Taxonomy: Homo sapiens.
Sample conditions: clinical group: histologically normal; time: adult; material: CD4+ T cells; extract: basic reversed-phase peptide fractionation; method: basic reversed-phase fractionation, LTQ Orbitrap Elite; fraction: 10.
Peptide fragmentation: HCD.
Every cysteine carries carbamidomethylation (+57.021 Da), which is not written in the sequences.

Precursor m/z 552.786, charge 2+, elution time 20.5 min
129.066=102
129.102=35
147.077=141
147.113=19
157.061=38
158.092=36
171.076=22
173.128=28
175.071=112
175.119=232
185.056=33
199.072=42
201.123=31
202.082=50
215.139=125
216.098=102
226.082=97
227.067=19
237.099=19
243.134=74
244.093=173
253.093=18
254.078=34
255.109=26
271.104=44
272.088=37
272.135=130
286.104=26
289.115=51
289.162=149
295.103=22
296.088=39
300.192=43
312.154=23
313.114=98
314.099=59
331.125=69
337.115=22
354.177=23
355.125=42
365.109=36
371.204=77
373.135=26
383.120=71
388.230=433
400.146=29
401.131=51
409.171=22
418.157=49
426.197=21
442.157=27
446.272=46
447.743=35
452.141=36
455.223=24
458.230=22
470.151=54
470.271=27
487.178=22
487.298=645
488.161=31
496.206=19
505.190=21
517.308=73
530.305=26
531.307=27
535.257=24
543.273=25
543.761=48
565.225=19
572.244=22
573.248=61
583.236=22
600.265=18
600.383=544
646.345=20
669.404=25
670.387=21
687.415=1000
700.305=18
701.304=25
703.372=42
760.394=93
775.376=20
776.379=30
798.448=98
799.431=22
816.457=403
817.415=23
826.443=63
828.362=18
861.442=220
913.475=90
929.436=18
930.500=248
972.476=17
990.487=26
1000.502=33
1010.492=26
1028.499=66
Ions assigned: y1 at 175.119 | y2 at 289.162 | y3 at 388.230 | y4 at 487.298 | y5 at 600.383 | y6 at 687.415 | y7 at 816.457 | y8 at 930.500 | b2 at 175.071 | b3 at 289.115 | b4 at 418.157 | b5 at 505.190 | y1-NH3 at 158.092 | y2-NH3 at 272.135 | y3-NH3 at 371.204 | y4-NH3 at 470.271 | y6-H2O at 669.404 | y6-NH3 at 670.387 | y7-H2O at 798.448 | y7-NH3 at 799.431 | y8-NH3 at 913.475 | y9-NH3 at 1000.502 | b2-H2O at 157.061 | b3-H2O at 271.104 | b3-NH3 at 272.088 | b4-H2O at 400.146 | b4-NH3 at 401.131 | b5-H2O at 487.178 | b5-NH3 at 488.161 | b6-H2O at 600.265 | a2 at 147.077 | internal SL-CO at 173.128 | internal SL at 201.123 | internal SN at 202.082 | internal NE-CO at 216.098 | internal NE-H2O at 226.082 | internal NE at 244.093 | internal SLV at 300.192 | internal SNE-H2O at 313.114 | internal SNE at 331.125
Proposed peptide: SSNESLVVNR (secure)
Molecular formula: C44H77N15O18
Matched intensity: 70%
Measured neutral mass: 1103.557 Da